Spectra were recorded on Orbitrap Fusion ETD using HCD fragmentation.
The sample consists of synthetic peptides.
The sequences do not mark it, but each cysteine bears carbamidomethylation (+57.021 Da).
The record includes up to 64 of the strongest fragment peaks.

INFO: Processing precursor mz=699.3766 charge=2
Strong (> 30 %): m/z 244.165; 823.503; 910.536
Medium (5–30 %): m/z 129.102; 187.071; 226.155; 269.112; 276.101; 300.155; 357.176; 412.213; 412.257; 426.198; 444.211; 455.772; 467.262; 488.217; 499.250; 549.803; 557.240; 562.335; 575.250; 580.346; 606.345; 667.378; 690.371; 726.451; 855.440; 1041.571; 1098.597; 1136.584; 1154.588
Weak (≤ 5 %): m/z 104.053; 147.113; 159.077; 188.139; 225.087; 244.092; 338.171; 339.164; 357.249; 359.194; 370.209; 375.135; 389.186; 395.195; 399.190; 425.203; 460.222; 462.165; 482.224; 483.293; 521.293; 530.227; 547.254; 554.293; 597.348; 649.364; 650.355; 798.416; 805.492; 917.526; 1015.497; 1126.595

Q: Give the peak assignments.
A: 104.053: imm M, 129.102: y1-H2O, 147.113: y1, 159.077: a2, 187.071: b2, 226.155: y2-H2O, 244.165: y2, 276.101: internal GMS, 300.155: b3, 339.164: b4-H2O, 357.176: b4, 357.249: y3, 370.209: internal PGSK, 389.186: internal LGMS, 412.257: y8(2+), 455.772: y9(2+), 460.222: a5, 467.262: internal PPGSK, 483.293: internal PGSKI, 488.217: b5, 521.293: y10(2+), 547.254: a6, 549.803: y11(2+), 557.240: b6-H2O, 575.250: b6, 580.346: internal PPGSKI, 606.345: y12(2+), 690.371: parent-H2O(2+), 726.451: y7, 805.492: y8-H2O, 823.503: y8, 910.536: y9, 1041.571: y10, 1098.597: y11, 1126.595: a12, 1136.584: b12-H2O, 1154.588: b12

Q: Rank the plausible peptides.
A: GELGMSPPGSKIPK, 0.99

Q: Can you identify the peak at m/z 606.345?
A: Peak m/z 606.345 -> y12(2+): the last 12 residues (LGMSPPGSKIPK), charge 2+.

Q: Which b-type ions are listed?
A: b2, b3, b4, b5, b6 and b12.

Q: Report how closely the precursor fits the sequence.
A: The deviation from the calculated m/z of 699.3765 is +0.2 ppm.

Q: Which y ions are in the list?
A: y1, y2, y3, y7, y8, y9, y10, y11 and y12.